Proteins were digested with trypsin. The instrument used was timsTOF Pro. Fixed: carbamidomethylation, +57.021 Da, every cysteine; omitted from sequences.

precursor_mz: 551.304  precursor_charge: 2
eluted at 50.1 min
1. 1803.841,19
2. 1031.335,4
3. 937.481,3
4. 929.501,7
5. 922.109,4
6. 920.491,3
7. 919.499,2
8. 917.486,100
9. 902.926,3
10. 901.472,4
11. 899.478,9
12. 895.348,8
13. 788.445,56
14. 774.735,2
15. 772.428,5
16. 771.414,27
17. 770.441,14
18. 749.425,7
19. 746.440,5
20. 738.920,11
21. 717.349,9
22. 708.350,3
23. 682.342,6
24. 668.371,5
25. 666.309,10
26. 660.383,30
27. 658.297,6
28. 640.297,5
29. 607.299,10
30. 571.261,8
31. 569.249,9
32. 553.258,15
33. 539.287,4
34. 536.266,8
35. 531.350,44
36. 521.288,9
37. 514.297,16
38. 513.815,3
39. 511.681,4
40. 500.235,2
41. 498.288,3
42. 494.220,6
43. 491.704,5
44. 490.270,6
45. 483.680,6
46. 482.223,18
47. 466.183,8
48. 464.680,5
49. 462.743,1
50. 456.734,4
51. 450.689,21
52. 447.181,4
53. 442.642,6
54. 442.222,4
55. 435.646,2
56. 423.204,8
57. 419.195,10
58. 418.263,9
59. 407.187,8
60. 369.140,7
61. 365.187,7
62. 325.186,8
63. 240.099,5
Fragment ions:
418.263 y4
531.350 y5
660.383 y6
788.445 y7
917.486 y8
442.222 b4
571.261 b5
770.441 y7-H2O
771.414 y7-NH3
899.478 y8-H2O
553.258 b5-H2O
937.481 b9-H2O
Match: ALEQELASLK
Reliability: 0.99
Competing matches: -
Neutral mass: 1100.593 Da